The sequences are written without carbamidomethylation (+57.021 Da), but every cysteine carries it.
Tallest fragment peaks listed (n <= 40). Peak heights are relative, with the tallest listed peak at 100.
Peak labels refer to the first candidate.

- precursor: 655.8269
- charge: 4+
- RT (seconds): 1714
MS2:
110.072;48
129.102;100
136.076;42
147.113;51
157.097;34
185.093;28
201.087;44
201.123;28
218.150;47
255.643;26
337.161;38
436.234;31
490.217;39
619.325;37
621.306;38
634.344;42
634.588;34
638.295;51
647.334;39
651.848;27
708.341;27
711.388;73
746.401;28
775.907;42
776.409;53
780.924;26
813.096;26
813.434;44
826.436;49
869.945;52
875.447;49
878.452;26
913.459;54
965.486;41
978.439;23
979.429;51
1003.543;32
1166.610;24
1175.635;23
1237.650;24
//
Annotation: 147.113 = y1+ +K, 218.150 = y2+ +A, 746.401 = y7+, 875.447 = y8+ +E, 1003.543 = y9+ +K, 1166.610 = y10+ +Y, 1237.650 = y11+ +A, 619.325 = y11++, 711.388 = y13++ +LA, 775.907 = y14++ +E, 826.436 = y15++ +T, 869.945 = y16++ +S, 913.459 = y17++ +S, 337.161 = b3+ +AQH, 436.234 = b4+ +V, 621.306 = b6+ +GQ, 708.341 = b7+ +S, 129.102 = y1-H2O+, 201.123 = y2-NH3+, 157.097 = VG internal, 201.087 = EA internal, 110.072 = imm. H, 136.076 = imm. Y, 776.409 = y14++ iso1
Candidate: AQHVGQSSSSTELAAYKEEANTIAK, 99%
Chemical formula: C110H178N32O42 | Theoretical neutral mass: 2619.2776 Da | Cleavages seen: 16 of 24 | Measured neutral mass: 2619.278 Da

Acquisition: Sample details: run type: standard. Which fragmentation method? HCD. Origin: chemical peptide synthesis.